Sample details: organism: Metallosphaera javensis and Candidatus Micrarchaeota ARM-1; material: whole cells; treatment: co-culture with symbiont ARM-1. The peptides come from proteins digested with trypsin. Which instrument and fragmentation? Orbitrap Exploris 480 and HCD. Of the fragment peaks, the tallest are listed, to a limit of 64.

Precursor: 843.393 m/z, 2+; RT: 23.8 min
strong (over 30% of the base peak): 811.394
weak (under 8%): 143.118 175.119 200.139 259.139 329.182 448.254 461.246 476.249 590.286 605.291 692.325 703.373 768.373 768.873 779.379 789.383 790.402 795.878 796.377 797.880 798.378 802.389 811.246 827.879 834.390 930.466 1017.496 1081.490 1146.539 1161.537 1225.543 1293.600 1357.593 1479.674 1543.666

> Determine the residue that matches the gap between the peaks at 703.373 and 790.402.
Delta = 87.029; match: serine (S) (residue mass 87.032).

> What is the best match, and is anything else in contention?
1. K[+14.0157]GEFESGM[+15.9949]SLEGQTR: strong

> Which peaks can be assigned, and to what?
175.119 y1; 200.139 b2; 259.139 y2-NH3; 329.182 b3; 448.254 a4; 461.246 y4; 476.249 b4; 590.286 y5; 605.291 b5; 692.325 b6; 703.373 y6; 790.402 y7; 811.394 precursor-CH4SO++; 834.390 precursor-H2O++; 930.466 y9-CH4SO; 1017.496 y10-CH4SO; 1081.490 y10; 1146.539 y11-CH4SO; 1161.537 b11-CH4SO; 1225.543 b11; 1293.600 y12-CH4SO; 1357.593 y12; 1479.674 y14-CH4SO; 1543.666 y14

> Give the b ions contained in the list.
b2, b3, b4, b5, b6 and b11.

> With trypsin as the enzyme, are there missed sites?
Zero missed sites.

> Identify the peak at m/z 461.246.
m/z 461.246 is labelled y4, which refers to the last 4 residues (GQTR), charge 1+.